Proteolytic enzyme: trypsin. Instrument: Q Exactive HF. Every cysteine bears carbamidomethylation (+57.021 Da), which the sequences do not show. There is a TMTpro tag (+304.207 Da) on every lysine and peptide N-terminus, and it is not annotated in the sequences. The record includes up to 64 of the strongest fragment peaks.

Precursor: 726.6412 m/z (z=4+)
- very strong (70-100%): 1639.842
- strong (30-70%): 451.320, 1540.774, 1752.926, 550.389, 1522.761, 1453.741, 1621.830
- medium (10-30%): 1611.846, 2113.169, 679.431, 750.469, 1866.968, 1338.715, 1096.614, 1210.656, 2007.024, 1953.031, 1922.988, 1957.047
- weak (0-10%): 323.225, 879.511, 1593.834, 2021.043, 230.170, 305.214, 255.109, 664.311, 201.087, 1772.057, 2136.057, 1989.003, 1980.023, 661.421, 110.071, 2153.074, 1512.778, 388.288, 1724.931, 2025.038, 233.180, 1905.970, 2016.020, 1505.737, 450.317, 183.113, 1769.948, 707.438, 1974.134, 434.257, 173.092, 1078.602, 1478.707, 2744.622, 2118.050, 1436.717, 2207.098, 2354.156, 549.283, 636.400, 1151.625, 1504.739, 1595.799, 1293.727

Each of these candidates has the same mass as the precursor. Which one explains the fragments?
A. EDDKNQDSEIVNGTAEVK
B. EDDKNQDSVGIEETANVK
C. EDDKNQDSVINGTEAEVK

EDDKNQDSVINGTEAEVK, labeled C. Looking at matched b and y ions, we get 13 for A, 12 for B and 19 for C.

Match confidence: 99%
Peak annotations:
173.092: EA-CO internal
201.087: EA internal
305.214: intact tag
434.257: b1
451.320: y1
549.283: b2
550.389: y2
661.421: y3-H2O
664.311: b3
679.431: y3
750.469: y4
879.511: y5
1078.602: b4-H2O
1096.614: b4
1151.625: y8
1210.656: b5
1338.715: b6
1436.717: b7-NH3
1453.741: b7
1512.778: a8
1522.761: b8-H2O
1540.774: b8
1611.846: a9
1621.830: b9-H2O
1639.842: b9
1724.931: a10
1752.926: b10
1866.968: b11
1905.970: b12-H2O
2007.024: b13-H2O
2025.038: b13
2136.057: b14-H2O
2207.098: b15-H2O
2354.156: b16